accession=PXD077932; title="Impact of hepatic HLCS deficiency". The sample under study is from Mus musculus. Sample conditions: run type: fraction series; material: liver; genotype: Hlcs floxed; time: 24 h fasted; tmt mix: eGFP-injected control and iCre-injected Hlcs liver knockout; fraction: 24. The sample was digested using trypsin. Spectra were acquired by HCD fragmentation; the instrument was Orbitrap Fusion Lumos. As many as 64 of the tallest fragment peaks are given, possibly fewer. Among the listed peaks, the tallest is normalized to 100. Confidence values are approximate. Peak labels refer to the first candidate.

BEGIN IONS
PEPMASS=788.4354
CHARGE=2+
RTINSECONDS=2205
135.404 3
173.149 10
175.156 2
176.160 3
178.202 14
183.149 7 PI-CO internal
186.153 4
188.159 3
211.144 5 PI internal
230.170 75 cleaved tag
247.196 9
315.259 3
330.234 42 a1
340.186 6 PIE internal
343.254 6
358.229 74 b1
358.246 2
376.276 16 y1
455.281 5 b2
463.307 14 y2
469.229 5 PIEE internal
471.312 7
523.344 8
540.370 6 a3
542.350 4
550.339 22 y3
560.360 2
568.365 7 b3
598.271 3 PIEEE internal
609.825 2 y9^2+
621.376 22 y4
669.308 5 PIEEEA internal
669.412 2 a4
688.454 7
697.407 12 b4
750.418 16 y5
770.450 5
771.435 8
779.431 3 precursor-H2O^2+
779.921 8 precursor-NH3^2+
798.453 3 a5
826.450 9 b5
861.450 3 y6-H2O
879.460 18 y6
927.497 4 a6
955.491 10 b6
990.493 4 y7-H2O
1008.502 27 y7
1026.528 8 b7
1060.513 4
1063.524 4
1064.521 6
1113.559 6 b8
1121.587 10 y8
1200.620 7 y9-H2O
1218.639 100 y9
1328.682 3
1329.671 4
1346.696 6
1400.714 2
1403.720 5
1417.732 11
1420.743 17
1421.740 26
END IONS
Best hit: [+229.1629]-QPIEEEASSK[+229.1629]
Confidence: firm
Also possible: n/a
Mods: a TMT 6/10/11-plex tag on the N-terminus and a TMT 6/10/11-plex tag on K10
Formula: C62[13C]8H116N14[15N]2O24
Error: +0.3 ppm
Matched intensity: 75%
Backbone bonds with an ion: 9 of 9
Observed mass: 1574.856 Da